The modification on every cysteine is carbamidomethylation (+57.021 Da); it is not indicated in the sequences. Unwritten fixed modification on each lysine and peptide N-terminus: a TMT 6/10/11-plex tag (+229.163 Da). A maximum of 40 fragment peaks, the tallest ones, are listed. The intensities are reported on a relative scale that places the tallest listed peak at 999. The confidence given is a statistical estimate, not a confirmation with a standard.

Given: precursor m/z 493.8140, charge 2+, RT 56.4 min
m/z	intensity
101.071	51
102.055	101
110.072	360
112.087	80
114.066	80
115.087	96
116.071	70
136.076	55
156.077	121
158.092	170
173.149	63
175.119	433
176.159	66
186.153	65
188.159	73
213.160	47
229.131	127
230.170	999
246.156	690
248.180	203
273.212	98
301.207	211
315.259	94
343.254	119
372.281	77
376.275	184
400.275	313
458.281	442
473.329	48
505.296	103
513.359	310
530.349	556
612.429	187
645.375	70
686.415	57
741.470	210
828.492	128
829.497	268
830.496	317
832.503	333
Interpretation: AVIVEAR, probability 0.99
PTMs: only the fixed ones | Chemical formula: C41[13C]4H80N11[15N]O12 | Bonds covered: 6 of 6 | Source protein: Fc gamma binding protein (FCGBP, A0A3Q2I7S8) | Measured neutral mass: 985.613 Da
Fragment annotation: y1 175.119; y2 246.156; y6 686.415; b1 301.207; b2 400.275; b3 513.359; b4 612.429; b5 741.470; y1-NH3 158.092; y2-NH3 229.131; a1 273.212; a2 372.281; Imm-E 102.055; Imm-R-NH3 112.087; cleaved tag 230.170

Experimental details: Origin (species): Equus caballus. Conditions of this sample: material: saliva; mixed conditions: acute abdominal disease and healthy horses with pooled internal standard. Digested with trypsin. Instrument = Q Exactive Plus.